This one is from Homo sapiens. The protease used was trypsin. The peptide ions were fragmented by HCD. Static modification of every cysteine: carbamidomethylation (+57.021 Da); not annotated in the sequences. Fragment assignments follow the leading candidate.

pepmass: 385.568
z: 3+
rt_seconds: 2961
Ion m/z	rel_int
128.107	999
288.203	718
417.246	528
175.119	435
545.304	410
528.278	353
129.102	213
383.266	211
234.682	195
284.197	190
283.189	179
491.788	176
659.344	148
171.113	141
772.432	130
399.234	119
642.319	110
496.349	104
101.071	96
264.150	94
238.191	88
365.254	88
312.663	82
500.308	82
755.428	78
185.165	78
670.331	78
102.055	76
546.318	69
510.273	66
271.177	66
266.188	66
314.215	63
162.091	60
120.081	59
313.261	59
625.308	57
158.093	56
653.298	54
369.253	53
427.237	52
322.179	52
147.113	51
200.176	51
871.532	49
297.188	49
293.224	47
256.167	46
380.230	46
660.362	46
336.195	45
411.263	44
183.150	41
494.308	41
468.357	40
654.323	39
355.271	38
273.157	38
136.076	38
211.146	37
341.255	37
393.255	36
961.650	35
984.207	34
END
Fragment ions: 175.119 [y1], 288.203 [y2], 417.246 [y3], 545.304 [y4], 273.157 [y4^2], 659.344 [y5], 772.432 [y6], 284.197 [b2], 383.266 [b3], 496.349 [b4], 158.093 [y1-17], 271.177 [y2-17], 399.234 [y3-18], 528.278 [y4-17], 264.150 [y4-18^2], 642.319 [y5-17], 491.788 [y8-17^2], 266.188 [b2-18], 365.254 [b3-18], 297.188 [b5-17^2], 128.107 [a1], 355.271 [a3], 468.357 [a4], 341.255 [internal KVL], 101.071 [imm Q], 102.055 [imm E]
First choice: [Acetyl]-IKVLNQELR (confidence 0.99)
Modified residues: acetylation on the N-terminus | Formula: C51H91N15O15 | Backbone bonds with an ion: 7 of 8 | Protein's organism: Homo sapiens | Residues the ladder does not order: I1-K2